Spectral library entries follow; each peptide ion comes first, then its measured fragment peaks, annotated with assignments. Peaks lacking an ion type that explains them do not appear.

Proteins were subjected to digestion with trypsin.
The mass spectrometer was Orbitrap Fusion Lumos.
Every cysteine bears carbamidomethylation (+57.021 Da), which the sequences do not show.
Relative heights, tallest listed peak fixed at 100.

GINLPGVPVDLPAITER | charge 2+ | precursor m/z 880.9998
155.081	6	int PG
169.134	2	int VP-CO
171.113	10	b2
175.119	4	y1
197.128	1	int VP
200.139	4	int IN-CO
228.134	3	int IN
254.150	5	int PGV
268.165	1	int LPG
282.181	2	int LPA
285.156	29	b3
312.156	6	int PVD
353.219	1	int GVPV
370.245	3	a4
382.210	1	int NLPG
398.240	3	b4
405.210	2	y3
425.240	3	int PVDL
518.292	1	y4
593.327	2	int PVDLPA
623.387	5	a7
651.381	5	b7
669.355	3	y6-NH3
686.383	16	y6
781.453	2	y7-H2O
782.444	2	y7-NH3
799.466	52	y7
897.470	1	y8-NH3
914.493	10	y8
1013.560	4	y9
1092.601	2	y10-H2O
1093.585	3	y10-NH3
1110.614	100	y10
1209.684	3	y11
1266.704	10	y12
1345.744	1	y13-H2O
1346.732	2	y13-NH3
1363.758	86	y13
Probability correct: 99%

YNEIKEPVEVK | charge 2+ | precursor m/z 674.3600
129.102	54	y1-H2O
130.086	28	y1-NH3
136.076	77	immonium Y
147.113	53	y1
169.134	8	int PV-CO
197.129	10	int PV
201.123	7	int VE-CO
216.098	7	int NE-CO
226.083	6	int NE-H2O
228.171	5	y2-H2O
229.119	8	int VE
240.134	7	int KE-H2O
244.093	22	int NE
246.182	49	y2
250.118	9	a2
258.144	7	int KE
261.087	23	b2-NH3
278.114	70	b2
326.172	40	int EPV
357.214	23	y3-H2O
371.230	6	int EIK
375.224	17	y3
379.161	9	a3
390.130	19	b3-NH3
407.157	82	b3
414.746	5	y7²⁺
425.240	21	int PVEV
454.266	10	int KEPV
455.214	10	int EPVE
487.252	13	b8²⁺
500.271	6	int EIKE
503.213	6	b4-NH3
520.243	13	b4
526.804	8	y9-H2O²⁺
553.326	8	y5-H2O
571.345	100	y5
592.832	11	y10²⁺
682.377	43	y6-H2O
700.386	40	y6
759.368	16	b6-H2O
777.376	30	b6
828.482	73	y7
941.564	38	y8
956.466	5	b8-NH3
973.495	10	b8
1070.602	28	y9
1102.544	18	b9
1184.640	6	y10
Probability correct: 99%

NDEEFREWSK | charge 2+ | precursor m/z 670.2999
129.102	28	y1-H2O
130.086	19	y1-NH3
147.112	27	y1
159.091	25	immonium W
202.082	23	a2
213.051	8	b2-NH3
216.134	13	y2-H2O
217.081	5	int DE-CO
230.077	40	b2
234.144	44	y2
245.076	6	int DE
342.093	7	b3-NH3
359.120	19	b3
420.224	12	y3
426.721	8	y6²⁺
488.163	6	b4
531.250	7	y4-H2O
549.267	4	y4
562.262	5	int EEFR
619.299	4	int FREW
661.299	7	p-H2O²⁺
687.358	4	y5-H2O
688.338	6	y5-NH3
705.367	17	y5
774.304	4	b6-NH3
791.332	16	b6
834.426	7	y6-H2O
852.434	50	y6
892.381	27	a7
903.347	13	b7-NH3
920.374	40	b7
963.461	15	y7-H2O
981.476	58	y7
1078.462	36	a8
1089.422	13	b8-NH3
1092.507	47	y8-H2O
1106.451	37	b8
1110.517	100	y8
1165.486	22	a9
1175.472	14	b9-H2O
1193.485	24	b9
1208.527	4	y9-NH3
1225.547	63	y9
Probability correct: 99%

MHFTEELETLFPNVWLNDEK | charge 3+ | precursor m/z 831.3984
197.128	4	int TL-H2O
200.140	4	int LN-CO
212.103	26	int PN
215.139	6	int TL
228.134	4	int LN
243.134	4	int EL
258.144	8	y2-H2O
269.106	24	b2
276.156	7	y2
311.171	25	int PNV
343.161	4	int LND
391.180	6	y3
416.174	21	b3
452.226	7	y7²⁺
497.247	11	int PNVW
499.209	4	b4-H2O
505.225	25	y4
507.207	4	int FTEE
517.223	8	b4
529.242	6	int WLND
557.776	5	y9²⁺
601.285	7	y5-NH3
610.335	8	int PNVWL
618.305	37	y5
628.257	9	b5-H2O
646.266	15	b5
747.309	5	a6
775.305	64	b6
787.361	7	y6-NH3
804.385	51	y6
860.392	9	a7
870.386	5	b7-H2O
888.387	49	b7
903.453	17	y7
999.412	5	b8-H2O
1000.457	6	y8-NH3
1017.446	48	b8
1097.530	7	y9-NH3
1100.469	63	b9-H2O
1114.549	100	y9
1118.483	33	b9
1213.546	7	b10-H2O
1231.547	9	b10
1261.617	9	y10
Probability correct: 99%

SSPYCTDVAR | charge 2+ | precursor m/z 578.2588
133.043	2	immonium C(cam)
136.076	6	immonium Y
147.077	9	a2
175.071	6	b2
175.119	14	y1
185.092	3	int SP
233.128	35	int PY-CO
246.156	2	y2
254.114	3	b3-H2O
261.124	12	int PY
316.150	1	int TDV
324.102	1	int YC
345.225	15	y3
377.115	2	int CTD
421.156	6	int PYC
460.252	7	y4
534.749	2	y9²⁺
561.301	26	y5
637.231	3	int PYCTD
704.310	6	y6-NH3
721.331	100	y6
867.371	2	y7-NH3
884.395	91	y7
964.428	2	y8-NH3
981.449	99	y8
Probability correct: 99%